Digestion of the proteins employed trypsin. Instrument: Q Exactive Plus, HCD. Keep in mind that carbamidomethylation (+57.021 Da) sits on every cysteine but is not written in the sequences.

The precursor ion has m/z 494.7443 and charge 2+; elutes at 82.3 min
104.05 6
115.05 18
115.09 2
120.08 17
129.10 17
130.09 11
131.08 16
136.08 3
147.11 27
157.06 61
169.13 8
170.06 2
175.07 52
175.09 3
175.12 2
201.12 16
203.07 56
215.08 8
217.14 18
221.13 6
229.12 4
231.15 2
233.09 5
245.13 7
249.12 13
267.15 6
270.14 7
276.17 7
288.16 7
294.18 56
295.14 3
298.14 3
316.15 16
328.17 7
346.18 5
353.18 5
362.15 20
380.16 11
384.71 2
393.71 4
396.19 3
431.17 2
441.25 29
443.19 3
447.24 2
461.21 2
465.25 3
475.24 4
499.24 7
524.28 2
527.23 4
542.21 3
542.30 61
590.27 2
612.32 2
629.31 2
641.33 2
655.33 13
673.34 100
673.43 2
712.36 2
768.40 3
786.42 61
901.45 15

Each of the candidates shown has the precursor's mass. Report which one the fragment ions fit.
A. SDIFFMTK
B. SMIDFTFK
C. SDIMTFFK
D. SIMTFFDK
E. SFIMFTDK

Best fit: C
The counts of b and y ions that match are 7 for A, 4 for B, 10 for C, 3 for D and 2 for E.

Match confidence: 99%
Annotation:
mz,ion
147.11,y1
294.18,y2
441.25,y3
542.30,y4
673.34,y5
786.42,y6
393.71,y6++
901.45,y7
203.07,b2
316.15,b3
129.10,y1-H2O
130.09,y1-NH3
276.17,y2-H2O
524.28,y4-H2O
655.33,y5-H2O
328.17,y5-H2O++
384.71,y6-H2O++
298.14,b3-H2O
175.07,a2
288.16,a3
201.12,int. DI-CO
215.08,int. MT-H2O
217.14,int. IM-CO
221.13,int. TF-CO
229.12,int. DI
233.09,int. MT
245.13,int. IM
249.12,int. TF
267.15,int. FF-CO
295.14,int. FF
346.18,int. IMT
362.15,int. MTF-H2O
380.16,int. MTF
396.19,int. TFF
461.21,int. DIMT
527.23,int. MTFF
104.05,imm(M)
120.08,imm(F)